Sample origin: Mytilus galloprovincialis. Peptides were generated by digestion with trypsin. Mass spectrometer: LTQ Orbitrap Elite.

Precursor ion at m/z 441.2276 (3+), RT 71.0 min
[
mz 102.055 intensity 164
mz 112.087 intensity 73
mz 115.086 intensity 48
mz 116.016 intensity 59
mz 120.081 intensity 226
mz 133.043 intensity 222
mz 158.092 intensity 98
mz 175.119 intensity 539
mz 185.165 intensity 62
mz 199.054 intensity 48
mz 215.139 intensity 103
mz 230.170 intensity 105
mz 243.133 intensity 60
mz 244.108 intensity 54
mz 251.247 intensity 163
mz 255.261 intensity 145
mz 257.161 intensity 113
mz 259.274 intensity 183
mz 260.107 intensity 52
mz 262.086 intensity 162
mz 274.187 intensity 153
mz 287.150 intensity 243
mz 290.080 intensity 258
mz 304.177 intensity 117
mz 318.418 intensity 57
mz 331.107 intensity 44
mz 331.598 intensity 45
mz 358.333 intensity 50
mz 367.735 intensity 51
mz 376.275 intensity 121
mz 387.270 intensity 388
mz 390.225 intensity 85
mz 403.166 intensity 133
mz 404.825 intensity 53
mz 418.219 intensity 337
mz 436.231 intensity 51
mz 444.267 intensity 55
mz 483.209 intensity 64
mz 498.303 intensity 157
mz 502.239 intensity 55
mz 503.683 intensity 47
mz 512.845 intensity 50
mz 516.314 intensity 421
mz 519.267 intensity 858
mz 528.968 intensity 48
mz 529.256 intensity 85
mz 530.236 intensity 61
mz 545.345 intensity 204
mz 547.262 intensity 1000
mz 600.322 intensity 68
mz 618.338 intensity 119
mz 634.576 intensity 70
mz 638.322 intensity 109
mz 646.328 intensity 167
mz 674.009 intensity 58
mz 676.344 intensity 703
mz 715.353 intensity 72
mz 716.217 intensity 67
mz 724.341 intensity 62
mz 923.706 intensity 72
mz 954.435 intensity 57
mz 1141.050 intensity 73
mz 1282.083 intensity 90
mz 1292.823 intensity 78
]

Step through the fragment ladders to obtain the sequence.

The neutral mass is 1320.661 Da for the 3+ precursor at m/z 441.2276.

The y series goes from the C-terminus, and its starting value is water plus a proton (19.018):
y1 175.119: +156.101 = R
y2 274.187: +99.068 = V
y3 387.270: +113.083 = L/I
y4 516.314: +129.044 = E
y5 676.344: +160.030 = C(+57.02)
End of the y ladder to MH+: 645.32 = a gap of unknown composition

Beginning at a proton (1.007), read the b ions from the N-terminus:
b2 304.177: +303.170 = a gap that fits F + R (order open)
b3 418.219: +114.042 = N
b4 547.262: +129.043 = E
b5 646.328: +99.066 = V

Reading, N- to C-terminus: (303.170 Da)NEVC(+57.02)ELVR (unresolved stretches are given as masses). L is written for L/I.

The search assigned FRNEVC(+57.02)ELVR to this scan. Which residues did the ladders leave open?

FR accounts for the 303.170 gap (calc. 303.170).
The peptide's calculated mass is 1320.661 Da.

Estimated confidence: secure, 99%
Peaks accounted for: 547.262 b4, 519.267 a4, 676.344 y5, 175.119 y1, 516.314 y4, 387.270 y3, 418.219 b3, 290.080 int C(+57.02)E, 287.150 b2-NH3, 120.081 imm. F, 133.043 imm. C(cam), 646.328 b5, 102.055 imm. E, 262.086 int C(+57.02)E-CO, 498.303 y4-H2O, 274.187 y2, 403.166 int C(+57.02)EL, 618.338 a5, 304.177 b2, 257.161 y2-NH3, 215.139 int EL-CO, 158.092 y1-NH3, 529.256 b4-H2O, 390.225 a3, 112.087 imm. R-NH3, 530.236 b4-NH3, 243.133 int EL, 260.107 int VC(+57.02)